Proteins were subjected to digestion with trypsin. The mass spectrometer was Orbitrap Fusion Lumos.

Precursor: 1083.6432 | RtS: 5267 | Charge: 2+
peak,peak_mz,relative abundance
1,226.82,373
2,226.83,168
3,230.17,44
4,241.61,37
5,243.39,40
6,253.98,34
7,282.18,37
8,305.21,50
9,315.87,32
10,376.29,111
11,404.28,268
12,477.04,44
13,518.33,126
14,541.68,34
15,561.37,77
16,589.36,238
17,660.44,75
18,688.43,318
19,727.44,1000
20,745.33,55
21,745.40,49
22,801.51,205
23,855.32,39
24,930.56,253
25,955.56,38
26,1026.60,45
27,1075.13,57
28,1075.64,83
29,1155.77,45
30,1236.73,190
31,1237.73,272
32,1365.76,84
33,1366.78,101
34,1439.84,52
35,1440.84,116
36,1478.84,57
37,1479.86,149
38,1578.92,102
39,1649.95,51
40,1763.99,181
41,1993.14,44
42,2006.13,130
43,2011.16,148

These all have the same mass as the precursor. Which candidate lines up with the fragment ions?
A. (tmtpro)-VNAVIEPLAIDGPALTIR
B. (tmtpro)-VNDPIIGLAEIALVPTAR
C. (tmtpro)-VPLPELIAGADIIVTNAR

Answer: A

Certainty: very high
What each peak is:
727.44 y7
955.56 y9
1026.60 y10
1236.73 y12
1365.76 y13
1478.84 y14
404.28 b1
518.33 b2
589.36 b3
688.43 b4
801.51 b5
930.56 b6
1439.84 b11
376.29 a1
561.37 a3
660.44 a4
1075.13 prec-NH3++
282.18 int(PLA)
305.21 cleaved tag
1075.64 prec-NH3++ 13C
1237.73 y12 13C
1366.78 y13 13C